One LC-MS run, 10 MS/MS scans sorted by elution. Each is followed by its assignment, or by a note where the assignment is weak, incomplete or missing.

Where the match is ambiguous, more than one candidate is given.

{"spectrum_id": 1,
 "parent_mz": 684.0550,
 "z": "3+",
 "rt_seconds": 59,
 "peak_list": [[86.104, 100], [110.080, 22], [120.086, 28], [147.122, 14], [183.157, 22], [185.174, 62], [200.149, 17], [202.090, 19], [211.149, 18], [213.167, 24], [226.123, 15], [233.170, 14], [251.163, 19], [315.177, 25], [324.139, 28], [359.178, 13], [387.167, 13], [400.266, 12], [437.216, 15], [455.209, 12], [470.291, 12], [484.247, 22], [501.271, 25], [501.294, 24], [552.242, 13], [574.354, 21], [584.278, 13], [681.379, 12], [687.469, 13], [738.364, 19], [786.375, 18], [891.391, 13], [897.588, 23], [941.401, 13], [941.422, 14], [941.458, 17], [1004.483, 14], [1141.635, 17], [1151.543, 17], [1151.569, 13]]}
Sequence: IVFLGEHLDEPIISNLIK [60%]
Fragment matches: y5 574.354 | y8 897.588 | y10 1141.635 | b2 213.167 | y4-NH3 470.291

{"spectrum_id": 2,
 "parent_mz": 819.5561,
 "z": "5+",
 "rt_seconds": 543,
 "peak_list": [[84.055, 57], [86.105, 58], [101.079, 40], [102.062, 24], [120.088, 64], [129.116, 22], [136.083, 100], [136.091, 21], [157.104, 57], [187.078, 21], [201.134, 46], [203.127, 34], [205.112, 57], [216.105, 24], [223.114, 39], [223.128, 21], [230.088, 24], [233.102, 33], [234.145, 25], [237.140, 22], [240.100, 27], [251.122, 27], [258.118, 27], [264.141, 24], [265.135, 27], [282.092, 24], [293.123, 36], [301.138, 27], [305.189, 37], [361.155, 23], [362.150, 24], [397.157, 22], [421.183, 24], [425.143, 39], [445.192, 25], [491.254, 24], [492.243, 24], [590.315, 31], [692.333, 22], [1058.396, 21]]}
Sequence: TMQYLYHDGDTYQFM(ox)DTESYEQIALNDSQVGEASK [60%]
Fragment matches: y2 234.145 | y3 305.189 | y5 491.254 | y6 590.315 | b2 233.102 | b3 361.155

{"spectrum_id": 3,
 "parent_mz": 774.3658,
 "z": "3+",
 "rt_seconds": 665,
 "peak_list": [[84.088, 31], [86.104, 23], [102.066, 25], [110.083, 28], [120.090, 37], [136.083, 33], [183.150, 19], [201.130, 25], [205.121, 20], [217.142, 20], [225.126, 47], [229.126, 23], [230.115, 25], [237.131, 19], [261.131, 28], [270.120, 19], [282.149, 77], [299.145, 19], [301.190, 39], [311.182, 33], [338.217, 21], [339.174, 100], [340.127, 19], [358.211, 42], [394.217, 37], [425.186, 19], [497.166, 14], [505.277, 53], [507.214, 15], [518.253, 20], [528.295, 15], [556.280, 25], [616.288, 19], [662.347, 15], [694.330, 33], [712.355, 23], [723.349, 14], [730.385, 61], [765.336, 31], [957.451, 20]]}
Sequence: (pyro)-QLGGMLNNYDEPYLPQFGPGK [90%]
Fragment matches: y3 301.190 | y4 358.211 | y5 505.277 | y7 730.385 | b2 225.126 | b3 282.149 | b4 339.174 | b9-NH3 957.451

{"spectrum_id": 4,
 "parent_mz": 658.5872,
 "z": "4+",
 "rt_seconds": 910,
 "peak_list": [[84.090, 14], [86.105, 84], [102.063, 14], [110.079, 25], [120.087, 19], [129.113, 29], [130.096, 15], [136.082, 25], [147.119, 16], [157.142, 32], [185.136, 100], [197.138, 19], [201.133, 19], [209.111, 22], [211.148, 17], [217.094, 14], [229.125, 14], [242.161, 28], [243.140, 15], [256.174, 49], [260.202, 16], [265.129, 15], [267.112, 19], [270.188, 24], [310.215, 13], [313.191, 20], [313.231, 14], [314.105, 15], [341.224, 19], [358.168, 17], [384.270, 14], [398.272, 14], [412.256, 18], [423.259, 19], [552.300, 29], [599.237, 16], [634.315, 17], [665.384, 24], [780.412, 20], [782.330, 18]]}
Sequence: LAALGVVDSEIAHEFNANDLEYLK [90%]
Fragment matches: y3 423.259 | y4 552.300 | y5 665.384 | y6 780.412 | internal AALG 313.191

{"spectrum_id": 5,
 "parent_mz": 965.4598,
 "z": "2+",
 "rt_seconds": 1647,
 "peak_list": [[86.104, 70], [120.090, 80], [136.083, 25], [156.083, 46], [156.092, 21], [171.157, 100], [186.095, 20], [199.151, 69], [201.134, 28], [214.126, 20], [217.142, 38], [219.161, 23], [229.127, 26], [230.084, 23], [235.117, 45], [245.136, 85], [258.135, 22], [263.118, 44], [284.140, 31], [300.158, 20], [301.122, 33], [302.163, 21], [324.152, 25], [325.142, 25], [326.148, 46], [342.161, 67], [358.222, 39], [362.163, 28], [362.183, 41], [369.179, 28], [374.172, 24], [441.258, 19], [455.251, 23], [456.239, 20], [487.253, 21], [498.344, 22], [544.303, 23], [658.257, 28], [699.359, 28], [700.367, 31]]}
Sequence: VVFDLNDAEVEPFLWH [90%]
Fragment matches: y2 342.161 | y3 455.251 | y5 699.359 | b2 199.151

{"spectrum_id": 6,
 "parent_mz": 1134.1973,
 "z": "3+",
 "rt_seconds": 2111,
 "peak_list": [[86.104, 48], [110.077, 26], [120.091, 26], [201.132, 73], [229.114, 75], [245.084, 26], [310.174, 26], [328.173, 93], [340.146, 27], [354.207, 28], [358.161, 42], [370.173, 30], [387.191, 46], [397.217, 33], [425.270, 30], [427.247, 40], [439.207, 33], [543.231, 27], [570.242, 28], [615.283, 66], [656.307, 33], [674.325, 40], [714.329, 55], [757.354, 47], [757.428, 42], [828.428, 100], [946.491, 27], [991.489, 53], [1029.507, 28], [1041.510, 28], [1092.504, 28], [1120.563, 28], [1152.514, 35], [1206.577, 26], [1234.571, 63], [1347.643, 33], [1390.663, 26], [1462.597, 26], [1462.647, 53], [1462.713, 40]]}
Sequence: RTEIQEAYENIDIEDLIANEPMVVSMSYK [90%]
Fragment matches: y2 310.174 | y3 397.217 | y5 615.283 | y6 714.329 | y9 1041.510 | b3 387.191 | b6 757.354 | b7 828.428 | b8 991.489 | b9 1120.563 | b10 1234.571 | b11 1347.643 | b11++ 674.325 | b12 1462.713 | y10-H2O 1152.514 | b3-NH3 370.173 | a10 1206.577 | internal ID 229.114 | internal PMV 328.173 | internal DIE-H2O 340.146 | internal DIE 358.161

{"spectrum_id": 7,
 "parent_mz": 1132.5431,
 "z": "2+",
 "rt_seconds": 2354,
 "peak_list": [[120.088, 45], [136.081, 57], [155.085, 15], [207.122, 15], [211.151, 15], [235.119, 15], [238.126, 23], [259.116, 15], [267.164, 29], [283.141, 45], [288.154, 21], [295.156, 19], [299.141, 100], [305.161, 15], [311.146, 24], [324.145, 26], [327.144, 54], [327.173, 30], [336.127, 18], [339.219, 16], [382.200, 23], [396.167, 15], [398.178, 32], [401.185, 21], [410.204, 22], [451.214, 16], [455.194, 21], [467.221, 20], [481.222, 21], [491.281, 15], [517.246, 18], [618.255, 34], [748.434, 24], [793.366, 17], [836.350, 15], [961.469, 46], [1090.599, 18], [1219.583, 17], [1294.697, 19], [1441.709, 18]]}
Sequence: YYAFFDYGFTQLGSLSSAVK [90%]
Fragment matches: y5 491.281 | y8 748.434 | y11 1090.599 | y13 1294.697 | b2 327.144 | b3 398.178 | a1 136.081 | a2 299.141 | internal SLS 288.154 | internal DYG 336.127

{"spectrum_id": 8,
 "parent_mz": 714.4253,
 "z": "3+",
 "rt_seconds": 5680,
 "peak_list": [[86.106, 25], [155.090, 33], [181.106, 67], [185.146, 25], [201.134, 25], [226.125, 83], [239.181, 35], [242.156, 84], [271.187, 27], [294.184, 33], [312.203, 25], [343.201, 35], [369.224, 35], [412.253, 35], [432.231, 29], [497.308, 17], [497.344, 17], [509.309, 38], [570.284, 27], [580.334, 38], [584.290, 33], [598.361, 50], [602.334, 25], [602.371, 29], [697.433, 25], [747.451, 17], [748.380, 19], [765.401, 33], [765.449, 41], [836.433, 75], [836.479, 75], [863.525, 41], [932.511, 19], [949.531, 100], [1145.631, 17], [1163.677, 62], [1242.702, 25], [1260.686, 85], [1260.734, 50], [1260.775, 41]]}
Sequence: ATALGLAVAIPTLIAYNSLLR [90%]
Fragment matches: y5 602.371 | y6 765.449 | y7 836.479 | y8 949.531 | y10 1163.677 | y11 1260.734 | b7 598.361 | b8 697.433 | y2-NH3 271.187 | y6-H2O 747.451 | y6-NH3 748.380 | y8-NH3 932.511 | y10-H2O 1145.631 | y11-H2O 1242.702 | b3-H2O 226.125 | b6-H2O 509.309 | b7-H2O 580.334 | b10-H2O 863.525 | internal ALG 242.156 | internal TALG 343.201

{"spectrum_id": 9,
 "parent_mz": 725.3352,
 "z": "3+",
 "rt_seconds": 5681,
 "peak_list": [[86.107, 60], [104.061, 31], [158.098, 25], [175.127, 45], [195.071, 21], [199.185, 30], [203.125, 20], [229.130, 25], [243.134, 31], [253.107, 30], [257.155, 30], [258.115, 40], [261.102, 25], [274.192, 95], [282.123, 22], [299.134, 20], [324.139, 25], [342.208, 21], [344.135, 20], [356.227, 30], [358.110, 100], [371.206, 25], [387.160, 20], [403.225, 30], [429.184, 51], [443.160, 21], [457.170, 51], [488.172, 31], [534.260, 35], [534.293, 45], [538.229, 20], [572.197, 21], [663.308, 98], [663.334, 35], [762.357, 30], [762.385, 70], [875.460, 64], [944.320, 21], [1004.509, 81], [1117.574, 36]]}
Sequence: (pyro)-QDMVDDQELLELVEMEVR [99%]
Fragment matches: y2 274.192 | y3 403.225 | y4 534.260 | y5 663.308 | y6 762.385 | y7 875.460 | y8 1004.509 | y9 1117.574 | b3 358.110 | b4 457.170 | b5 572.197 | b8 944.320 | y1-NH3 158.098 | y2-NH3 257.155 | a4 429.184 | internal EL 243.134

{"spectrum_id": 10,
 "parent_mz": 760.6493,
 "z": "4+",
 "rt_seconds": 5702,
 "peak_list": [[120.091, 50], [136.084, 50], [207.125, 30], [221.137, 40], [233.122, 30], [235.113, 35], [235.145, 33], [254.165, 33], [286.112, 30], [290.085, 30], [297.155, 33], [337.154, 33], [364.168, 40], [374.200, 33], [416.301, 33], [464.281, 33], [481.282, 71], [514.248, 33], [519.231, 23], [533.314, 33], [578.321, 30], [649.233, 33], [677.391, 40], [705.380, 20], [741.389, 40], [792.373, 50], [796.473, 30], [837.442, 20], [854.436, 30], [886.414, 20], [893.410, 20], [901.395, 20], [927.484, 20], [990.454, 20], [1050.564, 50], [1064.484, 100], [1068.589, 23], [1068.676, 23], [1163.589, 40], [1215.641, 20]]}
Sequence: YPIPVGNLLTFLASINYVGNTSC(cam)EVGIK [90%]
Fragment matches: y4 416.301 | y6 705.380 | y7 792.373 | y8 893.410 | y10 1064.484 | y11 1163.589 | b3 374.200 | b7 741.389 | b8 854.436 | b10 1068.589 | b11 1215.641 | y9-NH3 990.454 | b8-NH3 837.442 | b10-H2O 1050.564 | a2 233.122 | internal PIPVG 464.281 | internal PIPVGN 578.321

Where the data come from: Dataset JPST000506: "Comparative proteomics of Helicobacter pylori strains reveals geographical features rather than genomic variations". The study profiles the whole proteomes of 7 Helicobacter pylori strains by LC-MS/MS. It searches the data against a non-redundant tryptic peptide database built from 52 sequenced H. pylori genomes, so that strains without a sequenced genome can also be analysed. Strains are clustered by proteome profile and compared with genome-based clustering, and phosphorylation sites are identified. The sample: organism: Helicobacter pylori. The proteins had been digested by trypsin.